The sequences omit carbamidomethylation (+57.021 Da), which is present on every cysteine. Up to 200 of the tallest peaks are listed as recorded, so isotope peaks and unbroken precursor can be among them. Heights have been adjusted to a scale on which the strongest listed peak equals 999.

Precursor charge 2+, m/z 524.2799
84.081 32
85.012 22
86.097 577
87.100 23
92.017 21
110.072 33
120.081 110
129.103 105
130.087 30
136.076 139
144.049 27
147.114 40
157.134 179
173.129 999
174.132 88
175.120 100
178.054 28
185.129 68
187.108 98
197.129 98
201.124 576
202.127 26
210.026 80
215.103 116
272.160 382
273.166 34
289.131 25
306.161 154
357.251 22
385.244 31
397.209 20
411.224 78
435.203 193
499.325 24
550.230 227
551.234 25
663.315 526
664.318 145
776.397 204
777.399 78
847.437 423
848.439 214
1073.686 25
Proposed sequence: SLAILDEMR - 99%
Mods: none; Mass error: +2.1 ppm; Matched intensity: 83%; Backbone bonds with an ion: 7 of 8; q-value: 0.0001; Observed mass: 1046.545 Da
Annotated peaks: 86.097 (L/I immonium), 87.100 (L/I immonium isotope), 157.134 (int LA-CO), 173.129 (a2), 174.132 (a2 isotope), 175.120 (y1), 185.129 (int LA), 201.124 (b2), 202.127 (b2 isotope), 272.160 (b3), 273.166 (b3 isotope), 289.131 (y2-NH3), 306.161 (y2), 357.251 (a4), 385.244 (b4), 435.203 (y3), 550.230 (y4), 551.234 (y4 isotope), 663.315 (y5), 664.318 (y5 isotope), 776.397 (y6), 777.399 (y6 isotope), 847.437 (y7), 848.439 (y7 isotope)

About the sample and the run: organism=Arabidopsis thaliana. Experimental condition: strain: Col-0; material: flower buds. The peptides result from digestion with trypsin. The mass spectrometer was Q Exactive.